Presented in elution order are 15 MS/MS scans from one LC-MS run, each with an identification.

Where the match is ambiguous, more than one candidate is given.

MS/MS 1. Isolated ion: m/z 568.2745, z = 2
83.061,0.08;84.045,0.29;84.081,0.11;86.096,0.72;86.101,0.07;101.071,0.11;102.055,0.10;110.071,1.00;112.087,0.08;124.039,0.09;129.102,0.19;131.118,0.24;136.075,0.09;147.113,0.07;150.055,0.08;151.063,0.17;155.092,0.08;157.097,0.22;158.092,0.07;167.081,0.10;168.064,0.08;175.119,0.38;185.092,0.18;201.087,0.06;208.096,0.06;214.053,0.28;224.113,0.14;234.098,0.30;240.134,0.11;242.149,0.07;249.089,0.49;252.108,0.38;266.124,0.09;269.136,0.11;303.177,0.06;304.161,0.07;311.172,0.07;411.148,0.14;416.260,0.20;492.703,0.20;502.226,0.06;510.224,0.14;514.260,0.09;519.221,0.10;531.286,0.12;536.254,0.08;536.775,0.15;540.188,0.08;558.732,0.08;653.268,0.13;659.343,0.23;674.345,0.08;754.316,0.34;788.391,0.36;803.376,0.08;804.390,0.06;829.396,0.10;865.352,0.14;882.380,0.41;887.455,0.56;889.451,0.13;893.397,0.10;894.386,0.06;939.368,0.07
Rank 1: TM(+15.99)VEQDLQR (very high, 99%)
Explained peaks: 175.119 = y1 | 303.177 = y2 | 416.260 = y3 | 531.286 = y4 | 659.343 = y5 | 788.391 = y6 | 887.455 = y7 | 249.089 = b2 | 158.092 = y1-NH3 | 514.260 = y4-NH3 | 185.092 = b2-CH4SO | 84.045 = E-H2O immonium | 86.096 = L/I immonium | 101.071 = Q immonium | 102.055 = E immonium | 112.087 = R-NH3 immonium

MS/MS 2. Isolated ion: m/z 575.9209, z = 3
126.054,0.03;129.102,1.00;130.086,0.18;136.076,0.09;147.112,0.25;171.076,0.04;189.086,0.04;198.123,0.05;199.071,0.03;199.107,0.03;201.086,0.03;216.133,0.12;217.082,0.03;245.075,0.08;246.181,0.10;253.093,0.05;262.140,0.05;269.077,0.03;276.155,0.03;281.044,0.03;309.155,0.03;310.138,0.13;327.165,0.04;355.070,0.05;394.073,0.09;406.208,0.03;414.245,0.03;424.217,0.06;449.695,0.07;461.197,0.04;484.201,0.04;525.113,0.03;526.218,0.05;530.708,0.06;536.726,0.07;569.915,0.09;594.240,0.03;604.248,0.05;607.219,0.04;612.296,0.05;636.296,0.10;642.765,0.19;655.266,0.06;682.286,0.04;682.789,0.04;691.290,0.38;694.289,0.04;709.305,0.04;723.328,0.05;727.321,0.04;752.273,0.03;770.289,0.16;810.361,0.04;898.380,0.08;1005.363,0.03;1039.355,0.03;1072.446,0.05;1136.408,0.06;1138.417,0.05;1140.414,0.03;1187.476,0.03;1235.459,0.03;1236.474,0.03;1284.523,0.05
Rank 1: ESKPPDSSKDEC[+45.9877]MVK (high, 90%)
Explained peaks: 147.112 = y1 | 246.181 = y2 | 526.218 = y4 | 655.266 = y5 | 770.289 = y6 | 898.380 = y7 | 449.695 = y7 2+ | 1072.446 = y9 | 536.726 = y9 2+ | 1187.476 = y10 | 594.240 = y10 2+ | 1284.523 = y11 | 642.765 = y11 2+ | 691.290 = y12 2+ | 461.197 = y12 3+ | 217.082 = b2 | 129.102 = y1-H2O | 130.086 = y1-NH3 | 752.273 = y6-H2O | 484.201 = y8-H2O 2+ | 682.286 = y12-H2O 2+ | 199.071 = b2-H2O | 327.165 = b3-H2O | 424.217 = b4-H2O | 636.296 = b6-H2O | 723.328 = b7-H2O | 810.361 = b8-H2O | 189.086 = a2 | 569.915 = prec-H2O 3+ | 198.123 = internal SK-H2O | 216.133 = internal SK | 245.075 = internal DE | 281.044 = internal C[+45.9877]M | 310.138 = internal PPD | 394.073 = internal DEC[+45.9877] | 525.113 = internal DEC[+45.9877]M | 612.296 = internal PPDSSK | 682.789 = y12-H2O 2+ iso1

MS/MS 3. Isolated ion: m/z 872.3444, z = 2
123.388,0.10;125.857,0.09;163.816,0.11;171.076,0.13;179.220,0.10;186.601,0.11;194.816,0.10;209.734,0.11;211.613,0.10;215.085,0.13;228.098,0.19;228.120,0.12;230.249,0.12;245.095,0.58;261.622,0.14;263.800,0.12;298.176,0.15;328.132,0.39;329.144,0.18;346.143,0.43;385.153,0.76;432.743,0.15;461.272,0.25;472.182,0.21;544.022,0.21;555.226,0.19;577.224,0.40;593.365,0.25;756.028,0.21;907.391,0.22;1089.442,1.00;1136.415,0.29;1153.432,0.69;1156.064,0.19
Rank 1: [+42.0106]-AMTGSTPC[+45.9877]SSM[+15.9949]SNHTK (high, 90%)
Explained peaks: 907.391 = y8 | 1153.432 = y10 | 577.224 = y10 2+ | 245.095 = b2 | 346.143 = b3 | 1089.442 = y10-CH4SO | 1136.415 = y10-NH3 | 328.132 = b3-H2O | 385.153 = b4-H2O | 472.182 = b5-H2O

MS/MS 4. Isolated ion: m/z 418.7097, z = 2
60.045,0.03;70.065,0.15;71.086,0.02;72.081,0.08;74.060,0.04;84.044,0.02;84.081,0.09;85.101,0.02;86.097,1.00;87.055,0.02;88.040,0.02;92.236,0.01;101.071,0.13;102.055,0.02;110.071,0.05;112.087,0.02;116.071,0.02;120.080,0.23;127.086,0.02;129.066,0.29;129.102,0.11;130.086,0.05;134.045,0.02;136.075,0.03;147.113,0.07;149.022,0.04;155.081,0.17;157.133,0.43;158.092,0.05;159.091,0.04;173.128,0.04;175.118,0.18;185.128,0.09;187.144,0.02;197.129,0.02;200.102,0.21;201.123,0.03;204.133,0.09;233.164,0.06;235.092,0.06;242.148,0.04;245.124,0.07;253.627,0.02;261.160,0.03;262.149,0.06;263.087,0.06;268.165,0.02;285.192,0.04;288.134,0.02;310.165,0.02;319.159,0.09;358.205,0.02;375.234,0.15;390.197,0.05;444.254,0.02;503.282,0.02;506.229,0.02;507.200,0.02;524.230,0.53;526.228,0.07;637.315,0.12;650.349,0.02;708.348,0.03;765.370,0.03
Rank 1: AGALC[+45.9877]LSR (high, 90%)
Explained peaks: 175.118 = y1 | 262.149 = y2 | 375.234 = y3 | 524.230 = y4 | 637.315 = y5 | 319.159 = y5 2+ | 708.348 = y6 | 765.370 = y7 | 129.066 = b2 | 200.102 = b3 | 158.092 = y1-NH3 | 245.124 = y2-NH3 | 358.205 = y3-NH3 | 507.200 = y4-NH3 | 101.071 = a2 | 157.133 = internal AL-CO | 173.128 = internal LS-CO | 185.128 = internal AL | 201.123 = internal LS | 235.092 = internal LC[+45.9877]-CO | 242.148 = internal GAL | 263.087 = internal LC[+45.9877] | 60.045 = S immonium | 86.097 = L/I immonium | 112.087 = R-NH3 immonium

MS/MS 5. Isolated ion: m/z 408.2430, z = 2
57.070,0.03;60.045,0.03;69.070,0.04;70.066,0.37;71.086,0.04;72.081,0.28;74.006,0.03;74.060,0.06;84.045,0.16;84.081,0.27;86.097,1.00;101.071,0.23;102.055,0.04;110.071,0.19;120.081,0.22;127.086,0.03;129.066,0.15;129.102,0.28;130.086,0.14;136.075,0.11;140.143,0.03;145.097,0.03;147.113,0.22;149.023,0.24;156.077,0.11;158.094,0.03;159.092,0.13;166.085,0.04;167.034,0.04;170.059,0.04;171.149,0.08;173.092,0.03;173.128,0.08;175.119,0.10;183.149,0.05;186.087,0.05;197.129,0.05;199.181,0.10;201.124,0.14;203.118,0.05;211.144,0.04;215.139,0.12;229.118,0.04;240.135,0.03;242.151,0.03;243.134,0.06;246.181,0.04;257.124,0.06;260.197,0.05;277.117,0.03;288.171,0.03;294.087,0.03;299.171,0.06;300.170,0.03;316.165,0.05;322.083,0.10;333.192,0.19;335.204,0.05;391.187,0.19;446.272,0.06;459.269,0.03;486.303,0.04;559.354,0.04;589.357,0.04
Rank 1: AGQLLWK (very high, 98%)
Explained peaks: 147.113 = y1 | 333.192 = y2 | 446.272 = y3 | 559.354 = y4 | 129.066 = b2 | 257.124 = b3 | 129.102 = y1-H2O | 130.086 = y1-NH3 | 316.165 = y2-NH3 | 101.071 = a2 | 299.171 = internal GQL | 84.045 = Q-NH3 immonium | 84.081 = K-NH3 immonium | 86.097 = L/I immonium | 159.092 = W immonium

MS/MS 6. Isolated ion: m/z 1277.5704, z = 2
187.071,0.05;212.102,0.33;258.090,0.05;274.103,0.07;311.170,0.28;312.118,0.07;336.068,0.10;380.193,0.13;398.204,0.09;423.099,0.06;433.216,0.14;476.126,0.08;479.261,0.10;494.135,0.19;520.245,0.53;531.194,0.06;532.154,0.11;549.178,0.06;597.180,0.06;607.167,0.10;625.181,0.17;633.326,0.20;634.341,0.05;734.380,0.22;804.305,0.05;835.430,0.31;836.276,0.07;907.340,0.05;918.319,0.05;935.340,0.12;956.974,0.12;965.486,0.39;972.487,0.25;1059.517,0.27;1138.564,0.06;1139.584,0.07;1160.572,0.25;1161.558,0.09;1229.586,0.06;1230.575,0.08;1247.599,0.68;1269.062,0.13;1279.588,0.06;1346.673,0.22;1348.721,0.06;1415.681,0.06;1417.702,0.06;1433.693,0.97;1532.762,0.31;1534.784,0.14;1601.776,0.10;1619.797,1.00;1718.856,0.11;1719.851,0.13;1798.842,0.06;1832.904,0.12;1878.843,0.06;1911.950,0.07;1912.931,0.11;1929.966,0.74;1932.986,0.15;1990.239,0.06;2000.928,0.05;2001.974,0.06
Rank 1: MSGEC[+45.9877]APNVSVSVSTSHTTISGGGSR (high, 90%)
Explained peaks: 433.216 = y5 | 520.245 = y6 | 633.326 = y7 | 734.380 = y8 | 835.430 = y9 | 972.487 = y10 | 1059.517 = y11 | 1160.572 = y12 | 1247.599 = y13 | 1346.673 = y14 | 1433.693 = y15 | 1532.762 = y16 | 1619.797 = y17 | 1718.856 = y18 | 1832.904 = y19 | 1929.966 = y20 | 965.486 = y20 2+ | 625.181 = b6 | 836.276 = b8 | 935.340 = b9 | 1229.586 = y13-H2O | 1230.575 = y13-NH3 | 1415.681 = y15-H2O | 1601.776 = y17-H2O | 1911.950 = y20-H2O | 1912.931 = y20-NH3 | 956.974 = y20-NH3 2+ | 258.090 = b3-H2O | 607.167 = b6-H2O | 918.319 = b9-NH3 | 597.180 = a6 | 1269.062 = prec-NH3 2+ | 187.071 = internal GE | 212.102 = internal PN | 274.103 = internal SGE | 311.170 = internal PNV | 336.068 = internal GEC[+45.9877] | 398.204 = internal PNVS | 423.099 = internal SGEC[+45.9877] | 1719.851 = y18 iso1

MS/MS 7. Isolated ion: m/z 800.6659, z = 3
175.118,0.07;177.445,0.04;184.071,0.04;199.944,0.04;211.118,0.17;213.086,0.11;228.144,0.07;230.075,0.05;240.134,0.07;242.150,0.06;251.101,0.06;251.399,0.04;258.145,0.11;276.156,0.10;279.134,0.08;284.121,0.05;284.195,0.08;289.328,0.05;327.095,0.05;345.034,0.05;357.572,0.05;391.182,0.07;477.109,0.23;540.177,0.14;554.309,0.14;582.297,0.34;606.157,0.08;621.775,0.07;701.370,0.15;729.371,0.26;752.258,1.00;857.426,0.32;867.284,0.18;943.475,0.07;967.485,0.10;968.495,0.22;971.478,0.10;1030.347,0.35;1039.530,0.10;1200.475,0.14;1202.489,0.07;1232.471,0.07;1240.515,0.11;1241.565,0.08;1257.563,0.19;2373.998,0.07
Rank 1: ARPEGAFQNNDGLYDPDC[+45.9877]DEK (high, 90%)
Explained peaks: 276.156 = y2 | 391.182 = y3 | 540.177 = y4 | 752.258 = y6 | 867.284 = y7 | 1030.347 = y8 | 228.144 = b2 | 582.297 = b6 | 729.371 = b7 | 857.426 = b8 | 971.478 = b9 | 1257.563 = b12 | 258.145 = y2-H2O | 211.118 = b2-NH3 | 1240.515 = b12-NH3 | 701.370 = a7 | 943.475 = a9 | 213.086 = internal DP | 230.075 = internal ND | 477.109 = internal DPDC[+45.9877]

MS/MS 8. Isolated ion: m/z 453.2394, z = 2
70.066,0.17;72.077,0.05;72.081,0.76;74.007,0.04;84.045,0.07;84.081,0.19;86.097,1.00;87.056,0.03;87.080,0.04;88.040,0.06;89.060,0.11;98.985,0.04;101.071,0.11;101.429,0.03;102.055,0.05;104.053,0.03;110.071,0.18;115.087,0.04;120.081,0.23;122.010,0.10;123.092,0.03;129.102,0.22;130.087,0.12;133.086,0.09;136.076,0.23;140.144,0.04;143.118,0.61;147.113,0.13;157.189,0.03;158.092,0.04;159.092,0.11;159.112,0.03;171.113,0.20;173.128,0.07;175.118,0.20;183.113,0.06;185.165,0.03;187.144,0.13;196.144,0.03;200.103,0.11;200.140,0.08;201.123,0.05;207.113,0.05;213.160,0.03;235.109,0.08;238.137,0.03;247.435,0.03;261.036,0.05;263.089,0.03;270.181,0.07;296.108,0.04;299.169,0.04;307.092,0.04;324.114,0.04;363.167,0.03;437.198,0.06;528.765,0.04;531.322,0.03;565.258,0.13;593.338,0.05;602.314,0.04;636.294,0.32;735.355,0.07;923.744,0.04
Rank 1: GLVAQIC[+45.9877]R (high, 90%)
Explained peaks: 175.118 = y1 | 324.114 = y2 | 437.198 = y3 | 565.258 = y4 | 636.294 = y5 | 735.355 = y6 | 171.113 = b2 | 270.181 = b3 | 158.092 = y1-NH3 | 307.092 = y2-NH3 | 143.118 = a2 | 185.165 = internal LV-CO | 200.103 = internal AQ | 213.160 = internal LV | 263.089 = internal IC[+45.9877] | 299.169 = internal VAQ | 72.081 = V immonium | 84.045 = Q-NH3 immonium | 86.097 = L/I immonium | 101.071 = Q immonium

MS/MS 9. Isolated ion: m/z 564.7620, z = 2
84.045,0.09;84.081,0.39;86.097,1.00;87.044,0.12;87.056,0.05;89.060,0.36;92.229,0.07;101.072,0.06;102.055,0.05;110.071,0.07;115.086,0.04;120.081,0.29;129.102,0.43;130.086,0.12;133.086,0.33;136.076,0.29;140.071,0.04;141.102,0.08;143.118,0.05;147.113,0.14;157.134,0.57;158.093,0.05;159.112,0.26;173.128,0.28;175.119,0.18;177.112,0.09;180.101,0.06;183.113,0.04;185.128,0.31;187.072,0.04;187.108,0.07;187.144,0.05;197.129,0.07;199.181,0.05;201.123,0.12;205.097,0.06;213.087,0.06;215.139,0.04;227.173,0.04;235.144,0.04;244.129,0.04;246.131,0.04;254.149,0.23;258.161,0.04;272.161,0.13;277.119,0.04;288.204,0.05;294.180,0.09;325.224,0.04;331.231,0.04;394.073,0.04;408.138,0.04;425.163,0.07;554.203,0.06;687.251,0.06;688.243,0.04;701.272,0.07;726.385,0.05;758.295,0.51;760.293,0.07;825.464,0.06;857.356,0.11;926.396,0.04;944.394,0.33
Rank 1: ALSVGFETC[+45.9877]R (high, 90%)
Explained peaks: 175.119 = y1 | 425.163 = y3 | 554.203 = y4 | 701.272 = y5 | 758.295 = y6 | 857.356 = y7 | 944.394 = y8 | 185.128 = b2 | 272.161 = b3 | 158.093 = y1-NH3 | 408.138 = y3-NH3 | 254.149 = b3-H2O | 157.134 = a2 | 159.112 = internal SV-CO | 173.128 = internal LS-CO | 183.113 = internal LS-H2O | 187.108 = internal SV | 201.123 = internal LS | 205.097 = internal GF | 244.129 = internal SVG | 277.119 = internal FE | 84.045 = E-H2O immonium | 86.097 = L/I immonium | 102.055 = E immonium | 120.081 = F immonium

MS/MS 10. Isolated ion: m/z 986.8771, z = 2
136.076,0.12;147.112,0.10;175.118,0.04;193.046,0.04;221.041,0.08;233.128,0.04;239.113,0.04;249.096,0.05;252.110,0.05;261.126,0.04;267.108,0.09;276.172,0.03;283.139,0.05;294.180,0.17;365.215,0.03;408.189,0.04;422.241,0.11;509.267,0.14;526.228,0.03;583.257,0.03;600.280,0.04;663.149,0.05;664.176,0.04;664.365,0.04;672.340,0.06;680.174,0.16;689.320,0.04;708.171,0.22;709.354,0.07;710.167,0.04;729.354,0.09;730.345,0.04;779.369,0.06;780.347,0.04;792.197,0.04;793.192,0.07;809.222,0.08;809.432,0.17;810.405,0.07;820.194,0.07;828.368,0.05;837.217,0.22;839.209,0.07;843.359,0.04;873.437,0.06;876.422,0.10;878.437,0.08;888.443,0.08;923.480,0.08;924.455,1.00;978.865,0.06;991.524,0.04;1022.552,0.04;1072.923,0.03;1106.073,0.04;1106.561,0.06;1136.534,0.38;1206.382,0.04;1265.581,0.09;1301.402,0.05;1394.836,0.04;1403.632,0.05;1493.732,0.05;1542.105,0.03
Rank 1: C[+45.9877]AC[+45.9877]SNHEPYFGYSGAFK (high, 90%)
Explained peaks: 147.112 = y1 | 294.180 = y2 | 365.215 = y3 | 422.241 = y4 | 509.267 = y5 | 672.340 = y6 | 729.354 = y7 | 876.422 = y8 | 1136.534 = y10 | 1265.581 = y11 | 221.041 = b2 | 708.171 = b6 | 837.217 = b7 | 1301.402 = b11 | 276.172 = y2-H2O | 820.194 = b7-NH3 | 193.046 = a2 | 680.174 = a6 | 809.222 = a7 | 408.189 = internal PYF | 136.076 = Y immonium

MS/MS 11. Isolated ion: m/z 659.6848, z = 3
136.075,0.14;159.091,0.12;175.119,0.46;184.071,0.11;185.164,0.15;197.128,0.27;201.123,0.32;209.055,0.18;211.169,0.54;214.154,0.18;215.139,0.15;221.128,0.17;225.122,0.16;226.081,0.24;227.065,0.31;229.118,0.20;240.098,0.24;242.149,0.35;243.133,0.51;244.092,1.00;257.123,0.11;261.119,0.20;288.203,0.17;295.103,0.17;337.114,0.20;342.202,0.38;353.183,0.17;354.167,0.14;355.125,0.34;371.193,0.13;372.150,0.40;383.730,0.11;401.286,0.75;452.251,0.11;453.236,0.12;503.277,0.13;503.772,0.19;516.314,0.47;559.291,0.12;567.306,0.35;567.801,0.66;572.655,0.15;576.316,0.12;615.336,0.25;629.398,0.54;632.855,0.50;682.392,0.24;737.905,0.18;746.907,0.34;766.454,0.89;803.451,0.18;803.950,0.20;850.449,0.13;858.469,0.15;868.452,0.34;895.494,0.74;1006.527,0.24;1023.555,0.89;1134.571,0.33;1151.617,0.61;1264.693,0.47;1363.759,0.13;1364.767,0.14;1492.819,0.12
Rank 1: DQQLEVLQQEHLDLLR (very high, 99%)
Explained peaks: 175.119 = y1 | 288.203 = y2 | 401.286 = y3 | 516.314 = y4 | 629.398 = y5 | 766.454 = y6 | 383.730 = y6 2+ | 895.494 = y7 | 1023.555 = y8 | 1151.617 = y9 | 576.316 = y9 2+ | 1264.693 = y10 | 632.855 = y10 2+ | 1363.759 = y11 | 682.392 = y11 2+ | 1492.819 = y12 | 746.907 = y12 2+ | 803.451 = y13 2+ | 244.092 = b2 | 372.150 = b3 | 1006.527 = y8-NH3 | 503.277 = y8-H2O 2+ | 503.772 = y8-NH3 2+ | 567.306 = y9-H2O 2+ | 567.801 = y9-NH3 2+ | 737.905 = y12-H2O 2+ | 858.469 = y14-H2O 2+ | 226.081 = b2-H2O | 227.065 = b2-NH3 | 355.125 = b3-NH3 | 201.123 = internal EV-CO | 214.154 = internal QL-CO | 215.139 = internal LE-CO | 225.122 = internal LE-H2O | 229.118 = internal EV | 242.149 = internal QL | 243.133 = internal LE | 257.123 = internal QQ | 342.202 = internal LEV | 353.183 = internal QLE-H2O | 371.193 = internal QLE | 803.950 = y13 2+ iso1 | 1364.767 = y11 iso1

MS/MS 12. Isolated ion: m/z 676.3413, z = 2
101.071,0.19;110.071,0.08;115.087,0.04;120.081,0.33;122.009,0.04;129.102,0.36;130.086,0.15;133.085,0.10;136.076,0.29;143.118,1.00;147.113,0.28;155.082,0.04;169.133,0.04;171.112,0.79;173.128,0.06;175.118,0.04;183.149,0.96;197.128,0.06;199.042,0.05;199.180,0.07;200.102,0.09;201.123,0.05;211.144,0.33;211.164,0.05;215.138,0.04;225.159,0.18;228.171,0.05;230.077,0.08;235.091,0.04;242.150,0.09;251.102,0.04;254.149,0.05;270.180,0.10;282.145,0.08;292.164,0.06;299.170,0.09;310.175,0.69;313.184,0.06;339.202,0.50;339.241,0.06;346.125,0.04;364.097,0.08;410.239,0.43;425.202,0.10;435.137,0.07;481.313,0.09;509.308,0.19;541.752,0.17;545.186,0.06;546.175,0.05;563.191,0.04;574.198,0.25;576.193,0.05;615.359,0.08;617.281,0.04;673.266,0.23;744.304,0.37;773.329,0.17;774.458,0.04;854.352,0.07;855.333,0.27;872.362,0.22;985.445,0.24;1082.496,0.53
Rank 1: GLVPLQAVC[+45.9877]DYK (high, 90%)
Explained peaks: 147.113 = y1 | 310.175 = y2 | 425.202 = y3 | 574.198 = y4 | 673.266 = y5 | 744.304 = y6 | 872.362 = y7 | 985.445 = y8 | 1082.496 = y9 | 541.752 = y9 2+ | 171.112 = b2 | 270.180 = b3 | 129.102 = y1-H2O | 130.086 = y1-NH3 | 292.164 = y2-H2O | 854.352 = y7-H2O | 855.333 = y7-NH3 | 143.118 = a2 | 169.133 = internal VP-CO | 183.149 = internal PL-CO | 197.128 = internal VP | 200.102 = internal QA | 211.144 = internal PL | 242.150 = internal LQ | 299.170 = internal QAV | 313.184 = internal LQA | 339.202 = internal PLQ | 364.097 = internal VC[+45.9877]D | 410.239 = internal PLQA | 435.137 = internal AVC[+45.9877]D | 509.308 = internal PLQAV | 101.071 = Q immonium | 136.076 = Y immonium

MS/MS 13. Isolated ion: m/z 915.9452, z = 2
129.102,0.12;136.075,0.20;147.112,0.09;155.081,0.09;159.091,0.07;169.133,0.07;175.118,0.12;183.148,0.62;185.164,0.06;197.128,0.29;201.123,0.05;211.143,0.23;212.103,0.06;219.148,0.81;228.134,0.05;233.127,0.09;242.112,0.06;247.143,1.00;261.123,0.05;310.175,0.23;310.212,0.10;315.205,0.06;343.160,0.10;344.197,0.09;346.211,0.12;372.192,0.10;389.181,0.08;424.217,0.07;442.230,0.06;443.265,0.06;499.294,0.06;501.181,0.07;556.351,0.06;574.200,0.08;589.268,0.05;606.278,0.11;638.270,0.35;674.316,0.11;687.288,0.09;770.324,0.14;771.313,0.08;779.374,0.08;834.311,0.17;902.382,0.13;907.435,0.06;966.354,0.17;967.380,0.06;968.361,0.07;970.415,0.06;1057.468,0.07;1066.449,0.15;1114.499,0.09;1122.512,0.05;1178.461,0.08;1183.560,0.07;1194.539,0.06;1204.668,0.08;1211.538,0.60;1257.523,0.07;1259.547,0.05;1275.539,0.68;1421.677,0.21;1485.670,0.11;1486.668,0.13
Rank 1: VFVPIPGSTVM[+15.9949]LC[+45.9877]DYK (high, 90%)
Explained peaks: 147.112 = y1 | 310.175 = y2 | 574.200 = y4 | 687.288 = y5 | 834.311 = y6 | 1275.539 = y11 | 638.270 = y11 2+ | 1485.670 = y13 | 247.143 = b2 | 346.211 = b3 | 443.265 = b4 | 556.351 = b5 | 129.102 = y1-H2O | 1057.468 = y9-CH4SO | 1211.538 = y11-CH4SO | 1257.523 = y11-H2O | 1421.677 = y13-CH4SO | 219.148 = a2 | 907.435 = prec-NH3 2+ | 155.081 = internal PG | 169.133 = internal VP-CO | 183.148 = internal PI-CO | 197.128 = internal VP | 201.123 = internal TV | 211.143 = internal PI | 242.112 = internal PGS | 310.212 = internal VPI | 343.160 = internal PGST | 344.197 = internal FVP | 442.230 = internal PGSTV | 136.075 = Y immonium | 1486.668 = y13 iso1

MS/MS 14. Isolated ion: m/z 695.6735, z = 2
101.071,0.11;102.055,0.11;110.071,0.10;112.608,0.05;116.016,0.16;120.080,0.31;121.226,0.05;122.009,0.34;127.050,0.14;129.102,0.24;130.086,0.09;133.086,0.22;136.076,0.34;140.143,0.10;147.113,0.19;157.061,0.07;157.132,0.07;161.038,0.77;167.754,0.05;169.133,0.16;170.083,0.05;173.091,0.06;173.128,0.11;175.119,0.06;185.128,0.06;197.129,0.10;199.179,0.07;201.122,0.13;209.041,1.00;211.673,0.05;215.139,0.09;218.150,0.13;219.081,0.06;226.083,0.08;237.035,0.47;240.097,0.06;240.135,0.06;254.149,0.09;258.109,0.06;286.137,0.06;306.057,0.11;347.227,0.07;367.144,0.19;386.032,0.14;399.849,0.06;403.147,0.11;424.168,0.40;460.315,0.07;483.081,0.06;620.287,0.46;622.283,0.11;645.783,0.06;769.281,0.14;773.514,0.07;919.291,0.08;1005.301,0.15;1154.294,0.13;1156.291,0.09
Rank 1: SC[+45.9877]C[+45.9877]SC[+45.9877]C[+45.9877]PVGC[+45.9877]AK (high, 90%)
Explained peaks: 147.113 = y1 | 218.150 = y2 | 367.144 = y3 | 424.168 = y4 | 620.287 = y6 | 769.281 = y7 | 1005.301 = y9 | 1154.294 = y10 | 237.035 = b2 | 386.032 = b3 | 129.102 = y1-H2O | 130.086 = y1-NH3 | 201.122 = y2-NH3 | 209.041 = a2 | 254.149 = internal PVG | 403.147 = internal C[+45.9877]PVG | 483.081 = internal SC[+45.9877]C[+45.9877]P

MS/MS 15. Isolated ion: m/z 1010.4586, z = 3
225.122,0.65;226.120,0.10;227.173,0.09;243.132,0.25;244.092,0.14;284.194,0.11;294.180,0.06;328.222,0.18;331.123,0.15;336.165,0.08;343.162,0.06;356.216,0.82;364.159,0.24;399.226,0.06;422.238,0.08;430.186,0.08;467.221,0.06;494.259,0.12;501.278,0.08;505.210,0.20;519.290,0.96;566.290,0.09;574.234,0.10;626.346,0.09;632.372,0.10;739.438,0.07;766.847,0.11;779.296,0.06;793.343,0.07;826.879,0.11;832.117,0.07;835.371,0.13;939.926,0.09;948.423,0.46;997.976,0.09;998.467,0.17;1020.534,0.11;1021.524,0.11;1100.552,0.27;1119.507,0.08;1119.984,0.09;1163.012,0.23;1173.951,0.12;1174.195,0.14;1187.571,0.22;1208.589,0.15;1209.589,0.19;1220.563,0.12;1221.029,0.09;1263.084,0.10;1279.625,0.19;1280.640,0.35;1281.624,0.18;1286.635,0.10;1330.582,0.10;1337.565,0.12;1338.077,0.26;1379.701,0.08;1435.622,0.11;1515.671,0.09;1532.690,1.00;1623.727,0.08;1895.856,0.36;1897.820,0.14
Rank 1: [+42.0106]-SLIC[+45.9877]SISNEVPEHPC[+45.9877]VSPVSNHVYER (high, 90%)
Explained peaks: 467.221 = y3 | 566.290 = y4 | 1100.552 = y9 | 1187.571 = y10 | 1286.635 = y11 | 1435.622 = y12 | 1532.690 = y13 | 766.847 = y13 2+ | 835.371 = y14 2+ | 1895.856 = y16 | 948.423 = y16 2+ | 1119.507 = y19 2+ | 1163.012 = y20 2+ | 1263.084 = y22 2+ | 1337.565 = y23 2+ | 243.132 = b2 | 356.216 = b3 | 505.210 = b4 | 1515.671 = y13-NH3 | 225.122 = b2-H2O | 574.234 = b5-H2O | 328.222 = a3 | 244.092 = internal NE | 331.123 = internal SNE | 343.162 = internal NEV | 364.159 = internal PEH | 1338.077 = y23 2+ iso1
Probable second peptide in the scan: IIGLDQVAGMSETALPGAFK (2+, m/z 1009.53): 227.173 = b2 | 284.194 = b3 | 294.180 = y2 | 422.238 = y4 | 519.290 = y5 | 632.372 = y6 | 1020.534 = y10 | 1208.589 = y12 | 1279.625 = y13

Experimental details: The sample material stems from Canis lupus familiaris. Cleaved with trypsin. Acquired on Q Exactive.